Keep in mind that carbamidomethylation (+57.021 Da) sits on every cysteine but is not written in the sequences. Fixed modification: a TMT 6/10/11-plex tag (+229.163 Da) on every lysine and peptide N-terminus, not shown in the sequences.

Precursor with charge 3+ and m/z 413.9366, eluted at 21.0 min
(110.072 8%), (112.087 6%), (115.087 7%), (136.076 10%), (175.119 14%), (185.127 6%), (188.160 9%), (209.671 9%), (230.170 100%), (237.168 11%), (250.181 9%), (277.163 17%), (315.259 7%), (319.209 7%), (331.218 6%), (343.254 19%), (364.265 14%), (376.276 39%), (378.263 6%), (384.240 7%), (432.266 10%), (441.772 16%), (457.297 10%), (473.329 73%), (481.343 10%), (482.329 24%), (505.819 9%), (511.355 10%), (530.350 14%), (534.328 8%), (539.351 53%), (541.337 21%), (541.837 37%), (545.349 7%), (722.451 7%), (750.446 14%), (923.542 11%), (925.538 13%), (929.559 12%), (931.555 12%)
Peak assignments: 376.28 = y1 +K | 473.33 = y2 +P | 237.17 = y2++ | 343.25 = b1 +L | 250.18 = b2++ +R | 384.24 = b5++ +GPN | 481.34 = b2-H2O | 482.33 = b2-NH3 | 539.35 = b3-NH3 | 750.45 = b5-NH3 | 315.26 = a1 | 112.09 = imm(R-NH3) | 230.17 = tag ion
Likeliest peptide: LRGPNPK
How sure: secure, 99%
Formula: C50[13C]8H100N14[15N]2O13
Precursor error: +1.2 ppm
Intensity explained: 55%
Cleavages seen: 4 of 6
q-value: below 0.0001
Protein: Nucleolar transcription factor 1 (UBTF, P17480)

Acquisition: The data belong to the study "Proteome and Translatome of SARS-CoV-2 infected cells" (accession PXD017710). Sampled organism(s): Homo sapiens. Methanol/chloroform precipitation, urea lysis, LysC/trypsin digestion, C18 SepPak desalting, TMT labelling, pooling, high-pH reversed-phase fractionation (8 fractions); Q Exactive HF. The protease here was trypsin. Instrument: Q Exactive HF; fragmentation: HCD.